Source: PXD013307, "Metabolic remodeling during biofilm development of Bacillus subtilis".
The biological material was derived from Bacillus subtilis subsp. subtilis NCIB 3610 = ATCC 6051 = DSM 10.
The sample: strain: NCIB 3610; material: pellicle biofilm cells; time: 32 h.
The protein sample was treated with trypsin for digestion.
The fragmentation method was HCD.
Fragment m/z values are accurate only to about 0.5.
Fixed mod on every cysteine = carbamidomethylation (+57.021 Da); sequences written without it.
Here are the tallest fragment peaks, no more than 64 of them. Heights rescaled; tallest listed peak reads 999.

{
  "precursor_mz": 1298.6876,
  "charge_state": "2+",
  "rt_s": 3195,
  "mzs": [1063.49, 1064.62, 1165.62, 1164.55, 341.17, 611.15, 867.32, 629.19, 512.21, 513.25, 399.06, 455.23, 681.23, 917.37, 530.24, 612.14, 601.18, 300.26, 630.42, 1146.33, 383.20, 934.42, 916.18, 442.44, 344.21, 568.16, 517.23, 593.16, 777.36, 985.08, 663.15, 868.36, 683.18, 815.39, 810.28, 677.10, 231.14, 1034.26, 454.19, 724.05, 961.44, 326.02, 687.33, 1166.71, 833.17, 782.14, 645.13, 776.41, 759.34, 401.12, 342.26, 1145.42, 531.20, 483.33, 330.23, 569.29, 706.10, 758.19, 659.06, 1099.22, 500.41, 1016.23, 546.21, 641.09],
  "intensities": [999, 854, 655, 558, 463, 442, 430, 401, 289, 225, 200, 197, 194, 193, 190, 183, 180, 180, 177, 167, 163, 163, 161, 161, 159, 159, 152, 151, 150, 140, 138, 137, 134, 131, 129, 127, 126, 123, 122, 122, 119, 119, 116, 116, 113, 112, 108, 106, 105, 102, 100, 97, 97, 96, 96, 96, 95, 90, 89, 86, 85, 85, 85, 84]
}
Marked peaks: y3+ (341.17), y4+ (454.19), y5+ (568.16), y6+ (681.23), y7+ (810.28), y8+ (867.32), y10+ (1063.49), y11+ (1164.55), y21++ (1034.26), b3+ (300.26), b4+ (401.12), b5+ (530.24), b6+ (629.19), b7+ (776.41), b8+ (833.17), b9+ (934.42), b4-H2O+ (383.20), b5-H2O+ (512.21), b6-H2O+ (611.15), b7-H2O+ (758.19), b8-H2O+ (815.39), b12-H2O+ (1145.42), a6+ (601.18), b6-H2O+ 13C (612.14), y8+ 13C (868.36), y10+ 13C (1064.62)
Possible sequences:
  GELTEVFGTGTAAVVTPVGELNIHGK, probability 99%
PTMs: none | Elemental formula: C115H186N30O38 | Calculated monoisotopic mass: 2595.3544 Da | Share of listed intensity explained: 56% | Cleavages seen: 15 of 25 | Protein's organism: Bacillus subtilis | Neutral mass: 2595.361 Da | Stretches of unproven order: G1-L3, G10-V15, P17-V18, H24-K26